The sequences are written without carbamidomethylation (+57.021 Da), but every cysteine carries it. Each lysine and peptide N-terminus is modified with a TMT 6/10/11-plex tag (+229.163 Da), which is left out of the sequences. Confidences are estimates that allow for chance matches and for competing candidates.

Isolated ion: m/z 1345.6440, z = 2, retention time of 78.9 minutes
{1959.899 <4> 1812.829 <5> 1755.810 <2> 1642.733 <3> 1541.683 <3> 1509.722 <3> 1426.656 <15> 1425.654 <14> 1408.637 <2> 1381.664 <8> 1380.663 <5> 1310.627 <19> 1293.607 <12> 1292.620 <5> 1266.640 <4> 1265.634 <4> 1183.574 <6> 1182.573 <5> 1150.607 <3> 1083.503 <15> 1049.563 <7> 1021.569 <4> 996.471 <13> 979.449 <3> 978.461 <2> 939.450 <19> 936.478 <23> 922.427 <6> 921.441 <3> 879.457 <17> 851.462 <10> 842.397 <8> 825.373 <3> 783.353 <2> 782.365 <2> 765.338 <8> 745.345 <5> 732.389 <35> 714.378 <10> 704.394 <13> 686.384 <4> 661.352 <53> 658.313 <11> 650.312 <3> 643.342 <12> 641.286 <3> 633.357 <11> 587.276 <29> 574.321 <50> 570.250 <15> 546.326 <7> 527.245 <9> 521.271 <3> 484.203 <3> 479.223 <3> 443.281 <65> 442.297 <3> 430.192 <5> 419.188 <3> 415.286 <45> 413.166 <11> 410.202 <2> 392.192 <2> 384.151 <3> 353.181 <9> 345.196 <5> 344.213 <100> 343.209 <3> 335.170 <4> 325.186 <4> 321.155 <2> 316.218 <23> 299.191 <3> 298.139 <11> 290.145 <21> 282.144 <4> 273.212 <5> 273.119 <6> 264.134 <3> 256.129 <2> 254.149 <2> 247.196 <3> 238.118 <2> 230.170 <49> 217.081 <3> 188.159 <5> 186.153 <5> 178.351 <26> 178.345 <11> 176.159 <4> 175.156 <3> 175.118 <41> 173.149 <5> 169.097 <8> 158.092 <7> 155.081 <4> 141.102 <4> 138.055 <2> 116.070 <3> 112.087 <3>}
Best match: NVMSAFGLTDDQVSGPPSAPAEDR
Match confidence: almost certain, 99%
Chemical formula: C111[13C]4H181N30[15N]O41S
Calculated monoisotopic mass: 2689.2856 Da
Error: -4.5 ppm
Bonds covered: 22 of 23
Taxon: Homo sapiens
Neutral mass: 2689.273 Da
Peak annotations:
112.087: imm R-NH3
141.102: internal-AP-CO
155.081: internal-GP
158.092: y1-NH3
169.097: internal-AP
175.118: y1
217.081: internal-TD
230.170: tag ion
238.118: internal-PSA-H2O
256.129: internal-PSA
264.134: internal-PPS-H2O
273.119: y2-NH3
282.144: internal-PPS
290.145: y2
298.139: internal-PAE
316.218: a1
344.213: b1
353.181: internal-PPSA
413.166: internal-PAED
415.286: a2
419.188: y3
430.192: internal-DQVS
443.281: b2
521.271: internal-PPSAPA
546.326: a3
570.250: y5-NH3
574.321: b3
587.276: y5
633.357: a4
641.286: y6-NH3
643.342: b4-H2O
658.313: y6
661.352: b4
704.394: a5
714.378: b5-H2O
732.389: b5
745.345: y7
825.373: y8-NH3
842.397: y8
851.462: a6
879.457: b6
921.441: y9-H2O
922.427: y9-NH3
936.478: b7
939.450: y9
978.461: y10-H2O
979.449: y10-NH3
996.471: y10
1021.569: a8
1049.563: b8
1083.503: y11
1150.607: b9
1182.573: y12
1183.574: y12 isotope
1265.634: b10
1266.640: b10 isotope
1292.620: y13-H2O
1293.607: y13-NH3
1310.627: y13
1380.663: b11
1381.664: b11 isotope
1408.637: y14-NH3
1425.654: y14
1426.656: y14 isotope

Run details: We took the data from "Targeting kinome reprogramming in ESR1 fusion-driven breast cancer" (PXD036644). Organisms in this study: Homo sapiens and Mus musculus. Recorded for this sample: material: patient-derived xenograft tumor; clinical group: ER-positive breast cancer; fraction: 04. The enzyme used for digestion was trypsin. Which instrument and fragmentation? LTQ Orbitrap and HCD.